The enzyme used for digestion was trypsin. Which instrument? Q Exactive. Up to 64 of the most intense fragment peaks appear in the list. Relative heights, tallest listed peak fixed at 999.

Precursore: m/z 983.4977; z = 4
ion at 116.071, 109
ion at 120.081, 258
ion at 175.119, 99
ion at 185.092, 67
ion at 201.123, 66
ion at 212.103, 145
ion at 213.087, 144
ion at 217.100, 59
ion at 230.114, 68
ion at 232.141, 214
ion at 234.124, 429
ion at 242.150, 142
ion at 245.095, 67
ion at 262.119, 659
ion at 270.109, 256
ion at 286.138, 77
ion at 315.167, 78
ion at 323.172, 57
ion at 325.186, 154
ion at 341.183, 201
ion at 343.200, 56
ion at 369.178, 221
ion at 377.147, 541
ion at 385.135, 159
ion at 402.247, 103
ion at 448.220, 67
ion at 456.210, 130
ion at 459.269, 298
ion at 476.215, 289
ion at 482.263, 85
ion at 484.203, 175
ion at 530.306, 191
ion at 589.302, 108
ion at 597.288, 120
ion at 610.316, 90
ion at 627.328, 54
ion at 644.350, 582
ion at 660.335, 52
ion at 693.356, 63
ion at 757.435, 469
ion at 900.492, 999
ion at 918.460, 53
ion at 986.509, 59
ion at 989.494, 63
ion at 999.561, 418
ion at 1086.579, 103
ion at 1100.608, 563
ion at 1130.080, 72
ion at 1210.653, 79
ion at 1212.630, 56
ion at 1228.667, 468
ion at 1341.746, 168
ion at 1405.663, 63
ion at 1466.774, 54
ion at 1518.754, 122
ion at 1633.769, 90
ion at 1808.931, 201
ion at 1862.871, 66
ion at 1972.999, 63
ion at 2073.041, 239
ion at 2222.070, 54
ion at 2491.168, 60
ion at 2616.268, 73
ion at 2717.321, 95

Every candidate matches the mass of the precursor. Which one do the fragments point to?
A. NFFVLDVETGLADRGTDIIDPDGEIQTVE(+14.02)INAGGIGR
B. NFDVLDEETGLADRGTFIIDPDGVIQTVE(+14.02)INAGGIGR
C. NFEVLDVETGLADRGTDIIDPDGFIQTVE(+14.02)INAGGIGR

NFDVLDEETGLADRGTFIIDPDGVIQTVE(+14.02)INAGGIGR, choice B.

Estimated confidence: 0.90
Ion assignments: y1 = 175.119, y2 = 232.141, y4 = 402.247, y5 = 459.269, y6 = 530.306, y7 = 644.350, y8 = 757.435, y9 = 900.492, y10 = 999.561, y11 = 1100.608, y12 = 1228.667, y13 = 1341.746, b2 = 262.119, b3 = 377.147, b4 = 476.215, b5 = 589.302, b20 = 2222.070, b23 = 2491.168, y7-17 = 627.328, y12-18 = 1210.653, b2-17 = 245.095, b17-18 = 1862.871, a2 = 234.124, a4 = 448.220, int(DP-28) = 185.092, int(TV) = 201.123, int(QT-18) = 212.103, int(DP) = 213.087, int(QT) = 230.114, int(IQ) = 242.150, int(PDG) = 270.109, int(IQT-18) = 325.186, int(IQT) = 343.200, int(PDGV) = 369.178, int(DPDG) = 385.135, int(PDGVI) = 482.263, immonium F = 120.081